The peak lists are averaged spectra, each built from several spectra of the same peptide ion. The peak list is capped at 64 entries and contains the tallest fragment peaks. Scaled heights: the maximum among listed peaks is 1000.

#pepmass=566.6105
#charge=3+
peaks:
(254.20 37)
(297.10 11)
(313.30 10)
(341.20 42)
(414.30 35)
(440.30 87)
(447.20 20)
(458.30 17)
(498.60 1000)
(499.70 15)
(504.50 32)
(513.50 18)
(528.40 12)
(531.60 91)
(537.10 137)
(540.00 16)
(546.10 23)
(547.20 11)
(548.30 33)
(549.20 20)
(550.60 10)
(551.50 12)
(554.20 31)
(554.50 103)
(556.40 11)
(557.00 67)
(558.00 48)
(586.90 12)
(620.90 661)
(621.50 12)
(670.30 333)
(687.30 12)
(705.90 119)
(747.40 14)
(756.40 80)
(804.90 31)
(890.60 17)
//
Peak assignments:
620.90	y10^2
414.30	y10^3
670.30	y11^2 +V
705.90	y12^2 +A
756.40	y13^2 +T
804.90	y14-H2O^2
341.20	b4-H2O
440.30	b5-H2O
537.10	y14-H2O^3 or b6-H2O
Best hit: ADTAVPGVYHYEFTK
Assignment confidence: 0.90
PTMs: none
Chemical formula: C79H112N18O24
Intensity explained: 47%
Taxon: Schizosaccharomyces pombe

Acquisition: Sampled organism(s): Schizosaccharomyces pombe. Dissociation method: CID. Fragments were measured at unit resolution, so match them within 0.5 m/z.